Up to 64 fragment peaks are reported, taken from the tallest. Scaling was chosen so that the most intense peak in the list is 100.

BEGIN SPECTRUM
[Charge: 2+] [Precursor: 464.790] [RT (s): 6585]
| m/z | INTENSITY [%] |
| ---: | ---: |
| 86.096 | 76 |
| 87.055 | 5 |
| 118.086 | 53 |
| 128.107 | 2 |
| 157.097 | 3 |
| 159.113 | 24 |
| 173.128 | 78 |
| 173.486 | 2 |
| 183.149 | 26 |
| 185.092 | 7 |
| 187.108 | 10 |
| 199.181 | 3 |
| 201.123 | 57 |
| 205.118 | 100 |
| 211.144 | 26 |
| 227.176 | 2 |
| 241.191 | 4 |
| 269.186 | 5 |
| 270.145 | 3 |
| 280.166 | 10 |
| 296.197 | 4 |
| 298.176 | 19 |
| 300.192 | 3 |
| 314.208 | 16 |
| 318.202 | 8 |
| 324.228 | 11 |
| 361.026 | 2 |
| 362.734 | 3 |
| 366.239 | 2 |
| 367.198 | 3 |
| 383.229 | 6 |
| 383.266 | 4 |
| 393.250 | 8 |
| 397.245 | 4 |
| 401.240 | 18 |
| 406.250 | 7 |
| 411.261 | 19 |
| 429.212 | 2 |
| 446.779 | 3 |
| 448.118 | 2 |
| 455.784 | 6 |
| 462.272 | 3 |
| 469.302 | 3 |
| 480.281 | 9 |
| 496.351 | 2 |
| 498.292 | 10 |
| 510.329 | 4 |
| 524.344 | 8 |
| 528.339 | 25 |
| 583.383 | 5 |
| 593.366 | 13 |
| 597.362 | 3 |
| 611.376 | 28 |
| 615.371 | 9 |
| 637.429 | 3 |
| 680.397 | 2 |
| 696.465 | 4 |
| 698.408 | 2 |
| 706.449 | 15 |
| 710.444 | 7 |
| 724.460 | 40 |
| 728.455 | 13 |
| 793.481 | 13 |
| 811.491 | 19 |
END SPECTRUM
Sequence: SLLSPLLSV (prob. 0.99)
PTMs: none
Matched intensity: 88%
Cleavages seen: 7 of 8
Taxon: Homo sapiens
Residues the ladder does not order: S1-L2
Fragment annotation: {"118.09": "y1", "205.12": "y2", "318.20": "y3", "528.34": "y5", "615.37": "y6", "728.46": "y7", "201.12": "b2", "314.21": "b3", "401.24": "b4", "498.29": "b5", "611.38": "b6", "724.46": "b7", "811.49": "b8", "187.11": "y2-H2O", "300.19": "y3-H2O", "510.33": "y5-H2O", "597.36": "y6-H2O", "710.44": "y7-H2O", "296.20": "b3-H2O", "383.23": "b4-H2O", "480.28": "b5-H2O", "593.37": "b6-H2O", "706.45": "b7-H2O", "793.48": "b8-H2O", "173.13": "a2", "583.38": "a6", "696.47": "a7", "455.78": "p-H2O++", "157.10": "internal SP-CO", "183.15": "internal PL-CO", "185.09": "internal SP", "199.18": "internal LL-CO", "211.14": "internal PL", "227.18": "internal LL", "280.17": "internal LSP-H2O", "298.18": "internal LSP", "324.23": "internal PLL", "411.26": "internal LLSP", "86.10": "immonium L/I"}

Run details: The sample is from Homo sapiens. Sample conditions: run type: fraction series; strain: SK-N-MC expressing HLA-A*02:01; material: cells; health: Ewing sarcoma; treatment: interferon gamma; dose: 100 IU/mL; time: 24 h; extract: HLA class I peptides (bb7.2 immunoprecipitation); fraction: 1. Was there a digestion step? No, the peptides were measured without protease treatment. Fragment spectra were generated by HCD and measured on Orbitrap Fusion.